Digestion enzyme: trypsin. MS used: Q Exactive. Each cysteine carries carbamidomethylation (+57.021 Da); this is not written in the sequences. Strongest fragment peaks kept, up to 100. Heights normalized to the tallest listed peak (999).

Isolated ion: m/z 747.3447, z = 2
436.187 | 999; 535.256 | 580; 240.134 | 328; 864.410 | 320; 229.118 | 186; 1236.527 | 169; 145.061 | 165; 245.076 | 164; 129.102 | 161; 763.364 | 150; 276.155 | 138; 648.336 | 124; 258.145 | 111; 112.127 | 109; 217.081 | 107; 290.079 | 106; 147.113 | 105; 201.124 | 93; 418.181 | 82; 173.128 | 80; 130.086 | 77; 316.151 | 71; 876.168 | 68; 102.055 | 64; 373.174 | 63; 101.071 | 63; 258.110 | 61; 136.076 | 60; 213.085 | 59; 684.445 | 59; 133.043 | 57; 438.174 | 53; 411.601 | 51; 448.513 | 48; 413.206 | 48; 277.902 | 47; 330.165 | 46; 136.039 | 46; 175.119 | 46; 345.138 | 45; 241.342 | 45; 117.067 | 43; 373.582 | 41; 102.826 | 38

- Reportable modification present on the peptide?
  Nope.

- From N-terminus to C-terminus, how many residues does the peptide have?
  13 residues.

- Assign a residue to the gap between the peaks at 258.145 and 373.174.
  Taking the difference yields 115.029, in agreement with aspartate (D), residue mass 115.027.

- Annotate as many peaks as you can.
  101.071  Imm-Q
102.055  Imm-E
117.067  a2
129.102  y1-H2O
130.086  y1-NH3
133.043  Imm-C(cam)
145.061  b2
147.113  y1
173.128  int(SL-CO)
201.124  int(SL)
217.081  int(TD)
229.118  int(LD)
240.134  b3-H2O
245.076  int(DE)
258.110  int(EQ)
258.145  b3
276.155  y2
290.079  int(CE)
316.151  int(SLD)
330.165  int(TDI)
345.138  int(QTD)
373.174  b4
418.181  y3-H2O
436.187  y3
535.256  y4
648.336  y5
763.364  y6
864.410  y7
1236.527  y10

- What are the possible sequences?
  GSLDEQTDIVCEK
Probability: 0.99

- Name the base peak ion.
  It is y3 at m/z 436.187: the last 3 residues (CEK), charge 1+.

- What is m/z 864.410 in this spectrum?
  The peak at m/z 864.410 is the ion y7, which here means the last 7 residues (TDIVCEK), charge 1+.